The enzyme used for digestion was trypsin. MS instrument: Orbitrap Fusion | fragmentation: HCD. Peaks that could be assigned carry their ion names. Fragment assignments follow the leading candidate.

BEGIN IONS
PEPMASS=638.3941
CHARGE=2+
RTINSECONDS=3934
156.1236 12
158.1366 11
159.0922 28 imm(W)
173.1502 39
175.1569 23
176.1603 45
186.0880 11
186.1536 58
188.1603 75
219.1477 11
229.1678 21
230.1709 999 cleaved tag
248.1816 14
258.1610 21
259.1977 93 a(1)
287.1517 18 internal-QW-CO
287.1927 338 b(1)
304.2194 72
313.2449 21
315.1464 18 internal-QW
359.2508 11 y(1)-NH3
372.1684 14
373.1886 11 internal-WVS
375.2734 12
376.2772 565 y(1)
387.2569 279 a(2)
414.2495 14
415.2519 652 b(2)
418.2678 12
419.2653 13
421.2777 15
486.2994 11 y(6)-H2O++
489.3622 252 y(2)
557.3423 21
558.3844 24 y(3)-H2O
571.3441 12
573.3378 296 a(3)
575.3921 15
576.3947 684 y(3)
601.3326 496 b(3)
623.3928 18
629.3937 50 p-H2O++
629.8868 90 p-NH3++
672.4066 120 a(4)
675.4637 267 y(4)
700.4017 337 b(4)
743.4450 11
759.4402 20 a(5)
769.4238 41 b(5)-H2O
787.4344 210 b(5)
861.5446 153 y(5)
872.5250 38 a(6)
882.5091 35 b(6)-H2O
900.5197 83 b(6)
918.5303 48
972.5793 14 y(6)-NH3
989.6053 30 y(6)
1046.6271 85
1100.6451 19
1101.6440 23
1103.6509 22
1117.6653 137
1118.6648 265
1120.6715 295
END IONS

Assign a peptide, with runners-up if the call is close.
[TMT6plex]-GQWVSLK[TMT6plex], 0.99